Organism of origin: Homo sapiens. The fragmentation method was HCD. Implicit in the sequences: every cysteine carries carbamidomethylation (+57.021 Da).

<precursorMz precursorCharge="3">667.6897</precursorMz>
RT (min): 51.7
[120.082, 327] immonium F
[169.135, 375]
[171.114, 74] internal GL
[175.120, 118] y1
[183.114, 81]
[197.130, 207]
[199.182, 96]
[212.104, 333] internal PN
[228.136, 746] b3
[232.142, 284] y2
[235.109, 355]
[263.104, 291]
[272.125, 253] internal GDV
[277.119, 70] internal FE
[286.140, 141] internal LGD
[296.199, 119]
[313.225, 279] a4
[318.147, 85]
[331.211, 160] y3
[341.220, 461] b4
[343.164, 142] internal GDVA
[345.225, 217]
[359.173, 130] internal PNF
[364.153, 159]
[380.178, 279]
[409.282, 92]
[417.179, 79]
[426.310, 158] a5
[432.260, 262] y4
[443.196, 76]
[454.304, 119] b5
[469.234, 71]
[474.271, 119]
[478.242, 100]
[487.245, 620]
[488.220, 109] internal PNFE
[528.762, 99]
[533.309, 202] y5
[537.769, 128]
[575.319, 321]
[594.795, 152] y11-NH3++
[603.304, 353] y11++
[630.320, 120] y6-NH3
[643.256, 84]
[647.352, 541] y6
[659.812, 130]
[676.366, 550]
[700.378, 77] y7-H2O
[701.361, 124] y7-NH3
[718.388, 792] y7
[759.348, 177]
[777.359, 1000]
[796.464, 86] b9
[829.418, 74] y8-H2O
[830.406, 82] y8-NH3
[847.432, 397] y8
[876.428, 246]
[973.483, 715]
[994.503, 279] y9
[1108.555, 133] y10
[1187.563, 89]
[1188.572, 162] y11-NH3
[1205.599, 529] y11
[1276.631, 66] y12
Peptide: GGLLLGDVAPNFEANTTVGR, probability 0.99
Chemical formula: C87H141N25O29
Calculated mass: 2000.0327 Da
Error: +7.3 ppm
Bond coverage: 15 of 19
Protein match: Peroxiredoxin-6 (PRDX6, P30041)
Protein positions: 3-22